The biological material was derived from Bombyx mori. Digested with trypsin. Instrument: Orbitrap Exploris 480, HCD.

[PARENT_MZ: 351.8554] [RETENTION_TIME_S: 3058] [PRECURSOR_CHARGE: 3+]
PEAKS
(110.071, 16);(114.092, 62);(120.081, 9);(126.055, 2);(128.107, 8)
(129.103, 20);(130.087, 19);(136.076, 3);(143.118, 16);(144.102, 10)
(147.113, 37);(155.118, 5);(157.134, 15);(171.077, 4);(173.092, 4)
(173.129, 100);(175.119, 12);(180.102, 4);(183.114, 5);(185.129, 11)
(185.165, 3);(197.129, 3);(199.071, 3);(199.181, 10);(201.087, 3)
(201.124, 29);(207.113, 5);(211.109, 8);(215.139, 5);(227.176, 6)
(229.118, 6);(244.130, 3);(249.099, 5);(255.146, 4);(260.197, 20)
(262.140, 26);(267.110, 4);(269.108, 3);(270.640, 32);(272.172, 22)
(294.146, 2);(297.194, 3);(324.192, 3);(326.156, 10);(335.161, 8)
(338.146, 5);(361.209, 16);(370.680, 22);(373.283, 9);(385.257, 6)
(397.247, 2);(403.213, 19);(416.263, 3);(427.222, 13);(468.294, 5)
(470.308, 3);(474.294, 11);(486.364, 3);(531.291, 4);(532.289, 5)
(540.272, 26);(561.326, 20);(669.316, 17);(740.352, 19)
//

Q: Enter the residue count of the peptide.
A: 9 amino acid residues.

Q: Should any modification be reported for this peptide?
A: Modifications to report: none.

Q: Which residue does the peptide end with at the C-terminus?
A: Arginine [R].

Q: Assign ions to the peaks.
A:
175.119 y1 +R
272.172 y2 +P
403.213 y3 +M
540.272 y4 +H
270.640 y4++
669.316 y5 +E
335.161 y5++
740.352 y6 +A
370.680 y6++
427.222 y7++ +L
201.124 b2 +SL
255.146 y2-NH3
326.156 y5-H2O++
183.114 b2-H2O
173.129 a2
157.134 LA-CO internal
173.092 AE-CO internal
185.129 LA internal
199.181 LL-CO internal
201.087 AE internal
227.176 LL internal
249.099 EH-H2O internal
267.110 EH internal
269.108 HM internal
338.146 AEH internal
110.071 immonium H

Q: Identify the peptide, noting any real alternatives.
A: SLLAEHMPR
Certainty: 0.99

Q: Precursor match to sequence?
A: +0.6 ppm, based on a calculated m/z of 351.8552.

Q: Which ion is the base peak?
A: m/z 173.129 is a2: the first 2 residues (SL), charge 1+, minus CO.

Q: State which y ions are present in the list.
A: y1, y2, y3, y4, y5, y6 and y7.